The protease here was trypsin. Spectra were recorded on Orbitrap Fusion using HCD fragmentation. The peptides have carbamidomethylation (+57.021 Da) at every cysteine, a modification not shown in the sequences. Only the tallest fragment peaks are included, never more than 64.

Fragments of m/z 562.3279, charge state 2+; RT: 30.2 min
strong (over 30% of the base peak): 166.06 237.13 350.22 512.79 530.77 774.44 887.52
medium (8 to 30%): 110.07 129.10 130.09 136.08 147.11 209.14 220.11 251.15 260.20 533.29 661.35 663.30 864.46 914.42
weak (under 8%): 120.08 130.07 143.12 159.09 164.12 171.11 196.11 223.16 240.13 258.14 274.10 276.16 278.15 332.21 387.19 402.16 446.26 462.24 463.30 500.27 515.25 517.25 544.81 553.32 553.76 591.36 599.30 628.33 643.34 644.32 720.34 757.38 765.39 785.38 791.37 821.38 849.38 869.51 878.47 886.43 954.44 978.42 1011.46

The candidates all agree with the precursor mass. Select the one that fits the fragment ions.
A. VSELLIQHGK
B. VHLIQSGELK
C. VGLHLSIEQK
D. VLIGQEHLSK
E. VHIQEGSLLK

(B)
b and y ions that find a matching peak: 2 for A, 13 for B, 2 for C, 2 for D and 8 for E.

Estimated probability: 0.99
Peak assignments: 147.11: y1 +K; 260.20: y2 +L; 446.26: y4 +GE; 533.29: y5 +S; 661.35: y6 +Q; 774.44: y7 +I; 887.52: y8 +L; 512.79: y9++ +H; 237.13: b2 +VH; 350.22: b3 +L; 463.30: b4 +I; 591.36: b5 +Q; 864.46: b8 +SGE; 129.10: y1-H2O; 130.09: y1-NH3; 258.14: y5-H2O++; 643.34: y6-H2O; 644.32: y6-NH3; 869.51: y8-H2O; 332.21: b3-H2O; 209.14: a2; 553.32: precursor-H2O++; 223.16: int HL-CO; 251.15: int HL; 274.10: int SGE; 387.19: int SGEL; 402.16: int QSGE; 110.07: Imm-H
Probable co-eluting peptide: M(ox)RDIMWEK (2+), giving 276.16: y2; 462.24: y3; 663.30: b5; 821.38: y6; 849.38: b6; 978.42: b7